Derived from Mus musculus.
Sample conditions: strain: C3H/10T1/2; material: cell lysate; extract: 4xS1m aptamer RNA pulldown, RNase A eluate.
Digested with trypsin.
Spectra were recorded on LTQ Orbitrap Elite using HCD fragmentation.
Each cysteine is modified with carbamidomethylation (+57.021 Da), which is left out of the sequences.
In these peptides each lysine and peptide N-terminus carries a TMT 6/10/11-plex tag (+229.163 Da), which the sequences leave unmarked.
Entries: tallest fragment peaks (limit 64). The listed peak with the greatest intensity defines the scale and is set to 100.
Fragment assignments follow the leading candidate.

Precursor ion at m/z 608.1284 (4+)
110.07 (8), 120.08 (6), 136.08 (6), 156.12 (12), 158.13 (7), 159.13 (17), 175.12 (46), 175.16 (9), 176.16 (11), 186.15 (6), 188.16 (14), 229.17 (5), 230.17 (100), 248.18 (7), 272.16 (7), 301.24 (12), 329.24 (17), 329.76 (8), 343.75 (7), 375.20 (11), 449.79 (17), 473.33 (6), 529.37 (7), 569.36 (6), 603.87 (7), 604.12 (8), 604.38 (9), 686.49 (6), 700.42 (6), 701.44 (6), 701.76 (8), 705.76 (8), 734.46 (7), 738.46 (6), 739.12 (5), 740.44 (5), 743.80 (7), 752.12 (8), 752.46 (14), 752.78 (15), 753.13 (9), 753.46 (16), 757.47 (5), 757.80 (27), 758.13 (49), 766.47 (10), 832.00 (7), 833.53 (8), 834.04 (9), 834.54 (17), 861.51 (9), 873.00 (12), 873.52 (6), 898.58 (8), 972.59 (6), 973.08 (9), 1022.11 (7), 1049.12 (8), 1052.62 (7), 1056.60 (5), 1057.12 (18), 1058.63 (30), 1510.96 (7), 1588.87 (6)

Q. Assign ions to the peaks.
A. 175.12 y1, 230.17 tag ion, 301.24 a1, 329.24 b1, 343.75 b2++, 375.20 y3, 449.79 b4++, 603.87 precursor-NH3++++, 604.12 precursor-NH3++++ 13C, 604.38 precursor-NH3++++ 13C2, 686.49 b2, 752.46 b12+++, 757.47 y9-H2O++, 766.47 y9++, 861.51 y5, 898.58 b4

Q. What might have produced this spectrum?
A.
1. VKPDVVKDKEAER	high

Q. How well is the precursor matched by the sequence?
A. Against the calculated m/z of 608.1279, the error is +0.8 ppm.

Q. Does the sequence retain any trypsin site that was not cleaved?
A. 2 missed: after K7 and K9.

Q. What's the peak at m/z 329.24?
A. The peak at m/z 329.24 is b1: the first residue (V), charge 1+.

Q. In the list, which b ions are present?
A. b1, b2, b4 and b12.